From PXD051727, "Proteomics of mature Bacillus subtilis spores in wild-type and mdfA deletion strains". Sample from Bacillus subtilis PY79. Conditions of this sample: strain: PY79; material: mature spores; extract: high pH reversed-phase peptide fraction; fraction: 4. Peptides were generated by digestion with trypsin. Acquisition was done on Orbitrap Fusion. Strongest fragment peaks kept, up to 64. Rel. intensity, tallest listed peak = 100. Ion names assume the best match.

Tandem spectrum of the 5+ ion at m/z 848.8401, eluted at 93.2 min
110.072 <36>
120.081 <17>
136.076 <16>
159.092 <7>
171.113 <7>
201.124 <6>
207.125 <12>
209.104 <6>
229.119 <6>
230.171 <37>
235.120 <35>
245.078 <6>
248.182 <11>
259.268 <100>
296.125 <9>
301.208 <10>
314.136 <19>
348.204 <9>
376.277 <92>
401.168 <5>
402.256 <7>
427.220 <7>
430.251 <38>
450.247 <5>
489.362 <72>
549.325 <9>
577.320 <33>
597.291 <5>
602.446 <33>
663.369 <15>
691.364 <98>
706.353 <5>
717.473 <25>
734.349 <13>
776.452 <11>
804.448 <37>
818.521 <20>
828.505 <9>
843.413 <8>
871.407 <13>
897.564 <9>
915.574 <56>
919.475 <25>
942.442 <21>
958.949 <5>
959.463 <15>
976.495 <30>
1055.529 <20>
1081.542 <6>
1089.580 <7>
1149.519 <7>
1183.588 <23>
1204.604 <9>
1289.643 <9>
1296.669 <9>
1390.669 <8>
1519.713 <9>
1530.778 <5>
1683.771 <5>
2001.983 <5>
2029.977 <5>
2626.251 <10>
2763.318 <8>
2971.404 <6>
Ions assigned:
y1: 376.277
y2: 489.362
y3: 602.446
y4: 717.473
y5: 818.521
y6: 915.574
b1: 301.208
b2: 430.251
b3: 577.320
b4: 691.364
b5: 804.448
b6: 919.475
b7: 976.495
b8: 1089.580
b9: 1204.604
b11: 1390.669
b12: 1519.713
b15^2: 958.949
b16: 2029.977
b21: 2626.251
b22: 2763.318
b24: 2971.404
y6-18: 897.564
b7-17: 959.463
a2: 402.256
a3: 549.325
a4: 663.369
a5: 776.452
a16: 2001.983
int. GL: 171.113
int. LN(deam)-28: 201.124
int. PH-28: 207.125
int. HA: 209.104
int. LN(deam): 229.119
int. PH: 235.120
int. DE: 245.078
int. PTD-18: 296.125
int. PTD: 314.136
int. PHL: 348.204
int. N(deam)GLD: 401.168
int. IPTD: 427.220
int. HAIQ: 450.247
int. PQIEE: 597.291
int. PQIEEH: 734.349
H immonium: 110.072
F immonium: 120.081
Y immonium: 136.076
tag ion: 230.171
Hits: {"(tmt)-AEFNLN(deam)GLDADEYPHLPQIEEHHAIQIPTDLLK(tmt)": "very strong"}
Mods: a TMT 6/10/11-plex tag on the N-terminus, deamidation on N6 and a TMT 6/10/11-plex tag on K33
Chemical formula: C186[13C]8H297N45[15N]2O59
Precursor error: -6.0 ppm
Explained intensity: 79%
Source protein: Beta sliding clamp (dnaN, P05649)
Residues: 111-143
Precursor neutral mass: 4239.164 Da
Residues the ladder does not order: A10-D11, Y13-H15, P17-E21, H23-A24, I25-I27